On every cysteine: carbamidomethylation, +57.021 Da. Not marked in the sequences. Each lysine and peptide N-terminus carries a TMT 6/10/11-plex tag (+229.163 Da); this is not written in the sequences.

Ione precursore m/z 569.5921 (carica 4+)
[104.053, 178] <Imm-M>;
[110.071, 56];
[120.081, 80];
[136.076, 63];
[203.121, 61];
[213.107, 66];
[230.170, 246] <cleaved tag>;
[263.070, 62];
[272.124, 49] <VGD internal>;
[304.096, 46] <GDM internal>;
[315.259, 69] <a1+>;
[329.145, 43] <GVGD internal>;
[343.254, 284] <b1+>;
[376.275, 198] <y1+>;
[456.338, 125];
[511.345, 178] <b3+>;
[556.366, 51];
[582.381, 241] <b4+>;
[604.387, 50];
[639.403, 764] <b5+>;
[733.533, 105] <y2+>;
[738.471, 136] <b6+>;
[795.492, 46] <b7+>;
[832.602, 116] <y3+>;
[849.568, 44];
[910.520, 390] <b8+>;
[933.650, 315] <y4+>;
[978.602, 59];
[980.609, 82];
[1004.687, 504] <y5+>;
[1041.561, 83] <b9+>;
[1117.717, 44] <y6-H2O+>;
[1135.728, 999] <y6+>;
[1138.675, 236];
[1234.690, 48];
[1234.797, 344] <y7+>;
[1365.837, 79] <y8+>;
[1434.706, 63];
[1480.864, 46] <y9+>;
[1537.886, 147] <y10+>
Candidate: LPAAGVGDMVMATVKK, probability 0.99
Mods: only the fixed ones; Molecular formula: C93[13C]12H182N21[15N]3O26S2; Theoretical neutral mass: 2274.3412 Da; Mass error: -0.8 ppm; From protein: Large ribosomal subunit protein uL14 (RPL23, P62829); Position in protein: 52-67; Precursor neutral mass: 2274.339 Da; Order not shown by the fragments: P2-A3

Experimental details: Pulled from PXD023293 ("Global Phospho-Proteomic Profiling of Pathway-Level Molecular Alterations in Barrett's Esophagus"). Species of origin: Homo sapiens. Sample conditions: material: esophageal biopsy; multiplexed: Barrett's esophagus, paired adjacent normal and non-Barrett's control biopsies. The peptides result from digestion with trypsin. MS/MS acquired on Q Exactive HF-X. Fragments with a clear isotope pattern were recalculated as singly charged ions.